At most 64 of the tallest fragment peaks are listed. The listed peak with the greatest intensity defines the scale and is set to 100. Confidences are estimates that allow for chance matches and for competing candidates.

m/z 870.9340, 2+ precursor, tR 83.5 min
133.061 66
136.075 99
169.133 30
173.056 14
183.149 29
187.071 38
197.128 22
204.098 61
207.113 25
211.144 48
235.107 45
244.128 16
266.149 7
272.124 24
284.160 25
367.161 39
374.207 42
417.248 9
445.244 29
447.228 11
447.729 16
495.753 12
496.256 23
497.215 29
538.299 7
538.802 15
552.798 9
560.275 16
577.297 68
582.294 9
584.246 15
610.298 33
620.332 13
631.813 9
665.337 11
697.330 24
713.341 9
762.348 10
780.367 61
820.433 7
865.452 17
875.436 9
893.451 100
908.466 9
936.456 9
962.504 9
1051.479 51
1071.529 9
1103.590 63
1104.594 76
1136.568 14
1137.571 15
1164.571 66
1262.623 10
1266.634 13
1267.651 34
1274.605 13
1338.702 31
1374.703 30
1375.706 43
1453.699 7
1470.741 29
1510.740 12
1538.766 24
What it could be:
1. DGVPVSPFHDIPLYAN (99%)
Matched intensity: 49% | Cleavages seen: 8 of 15 | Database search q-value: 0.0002 | Specificity: one end was not made by the enzyme
Marked peaks:
133.061 66 y1
136.075 99 Imm-Y
169.133 30 ?
173.056 14 b2
183.149 29 ?
187.071 38 y2-NH3
197.128 22 ?
204.098 61 y2
207.113 25 ?
211.144 48 ?
235.107 45 ?
244.128 16 a3
266.149 7 PVS-H2O internal
272.124 24 b3
284.160 25 PVS internal
367.161 39 y3
374.207 42 PLY internal
417.248 9 ?
445.244 29 PLYA internal
447.228 11 ?
447.729 16 ?
495.753 12 ?
496.256 23 ?
497.215 29 PFHD internal
538.299 7 ?
538.802 15 ?
552.798 9 ?
560.275 16 y5-NH3
577.297 68 y5
582.294 9 ?
584.246 15 ?
610.298 33 PFHDI internal
620.332 13 ?
631.813 9 ?
665.337 11 PVSPFH internal
697.330 24 ?
713.341 9 ?
762.348 10 ?
780.367 61 ?
820.433 7 ?
865.452 17 ?
875.436 9 ?
893.451 100 ?
908.466 9 a9
936.456 9 b9
962.504 9 ?
1051.479 51 b10
1071.529 9 y9-H2O
1103.590 63 ?
1104.594 76 ?
1136.568 14 a11
1137.571 15 a11 M+1
1164.571 66 b11
1262.623 10 ?
1266.634 13 ?
1267.651 34 ?
1274.605 13 ?
1338.702 31 ?
1374.703 30 b13
1375.706 43 b13 M+1
1453.699 7 ?
1470.741 29 ?
1510.740 12 ?
1538.766 24 ?

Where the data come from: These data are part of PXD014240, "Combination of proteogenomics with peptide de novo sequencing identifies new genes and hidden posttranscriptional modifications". This sample is of Sordaria macrospora origin. The proteins had been digested by trypsin.